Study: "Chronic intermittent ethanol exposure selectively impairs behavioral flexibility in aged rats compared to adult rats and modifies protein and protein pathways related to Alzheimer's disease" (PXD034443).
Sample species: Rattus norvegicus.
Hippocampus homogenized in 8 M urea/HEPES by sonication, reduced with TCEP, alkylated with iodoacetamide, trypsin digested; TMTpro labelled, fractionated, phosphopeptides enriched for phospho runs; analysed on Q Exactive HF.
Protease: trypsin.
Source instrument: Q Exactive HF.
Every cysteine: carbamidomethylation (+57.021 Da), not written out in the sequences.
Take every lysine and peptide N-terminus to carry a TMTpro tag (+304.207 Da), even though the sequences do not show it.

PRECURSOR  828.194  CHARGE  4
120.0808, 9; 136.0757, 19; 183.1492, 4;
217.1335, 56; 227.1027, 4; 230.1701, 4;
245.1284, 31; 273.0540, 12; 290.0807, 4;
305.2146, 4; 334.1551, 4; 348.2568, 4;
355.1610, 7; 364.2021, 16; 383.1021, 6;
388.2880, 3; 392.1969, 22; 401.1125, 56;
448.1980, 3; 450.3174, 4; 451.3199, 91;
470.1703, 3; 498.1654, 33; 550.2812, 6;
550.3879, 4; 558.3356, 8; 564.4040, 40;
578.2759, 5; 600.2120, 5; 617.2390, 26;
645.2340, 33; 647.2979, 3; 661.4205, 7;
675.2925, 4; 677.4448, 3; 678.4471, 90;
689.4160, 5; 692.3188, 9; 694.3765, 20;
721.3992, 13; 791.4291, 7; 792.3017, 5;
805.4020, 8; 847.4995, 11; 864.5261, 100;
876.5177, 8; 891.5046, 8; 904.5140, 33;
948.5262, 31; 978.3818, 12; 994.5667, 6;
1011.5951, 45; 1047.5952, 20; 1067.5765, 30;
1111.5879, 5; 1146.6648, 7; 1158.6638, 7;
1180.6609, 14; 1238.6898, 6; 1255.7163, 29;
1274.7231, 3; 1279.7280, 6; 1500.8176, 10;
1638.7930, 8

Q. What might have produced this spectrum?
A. LM(+15.99)EPIYLVEIQCPEQVVGGIYGVLNR
Chance of being right: 99%

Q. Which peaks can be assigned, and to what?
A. 136.0757: imm Y | 305.2146: cleaved tag | 355.1610: PEQ internal | 558.3356: y5 | 694.3765: b3 | 721.3992: y6 | 791.4291: b4 | 876.5177: a5 | 891.5046: y8 | 904.5140: b5 | 948.5262: y9 | 1047.5952: y10 | 1067.5765: b6 | 1146.6648: y11 | 1180.6609: b7 | 1274.7231: y12 | 1279.7280: b8 | 1500.8176: y14